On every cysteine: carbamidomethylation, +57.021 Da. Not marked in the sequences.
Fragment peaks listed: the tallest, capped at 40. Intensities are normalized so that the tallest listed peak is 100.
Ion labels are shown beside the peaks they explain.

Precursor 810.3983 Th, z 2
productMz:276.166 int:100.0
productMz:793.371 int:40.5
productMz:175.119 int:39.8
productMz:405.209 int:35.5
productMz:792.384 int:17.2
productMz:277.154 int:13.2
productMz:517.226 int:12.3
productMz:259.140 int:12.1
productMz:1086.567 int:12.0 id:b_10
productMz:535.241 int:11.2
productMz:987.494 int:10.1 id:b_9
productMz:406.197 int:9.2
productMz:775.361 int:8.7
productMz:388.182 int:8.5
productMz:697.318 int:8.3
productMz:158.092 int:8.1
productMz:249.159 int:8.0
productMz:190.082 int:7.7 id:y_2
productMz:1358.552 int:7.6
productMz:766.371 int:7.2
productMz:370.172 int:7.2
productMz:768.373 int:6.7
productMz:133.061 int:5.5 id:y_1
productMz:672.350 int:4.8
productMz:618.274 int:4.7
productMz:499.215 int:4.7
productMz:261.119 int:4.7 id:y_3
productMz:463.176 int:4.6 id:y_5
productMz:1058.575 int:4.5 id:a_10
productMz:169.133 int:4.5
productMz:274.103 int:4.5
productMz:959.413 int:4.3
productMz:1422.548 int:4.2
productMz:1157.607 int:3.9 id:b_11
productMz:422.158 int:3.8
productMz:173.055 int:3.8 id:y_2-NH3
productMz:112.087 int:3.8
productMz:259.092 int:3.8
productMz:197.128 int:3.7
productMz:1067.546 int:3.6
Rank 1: DVTKIEDSVVASDAGN
Confidence: 0.75
Alternatives: none close
Neutral mass: 1618.782 Da

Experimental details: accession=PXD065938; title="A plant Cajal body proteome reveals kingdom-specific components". The sample analysed here came from Nicotiana benthamiana. Sample conditions: material: leaf nuclear fractions and isolated Cajal bodies; extract: fluorescence-activated sorted nuclei and particles, crosslink reversed; method: label-free, Orbitrap Exploris 480, top20 HCD; pooled peak list. Enzyme: trypsin. Fragment m/z values are singly charged equivalents where a charge could be assigned, and as recorded otherwise.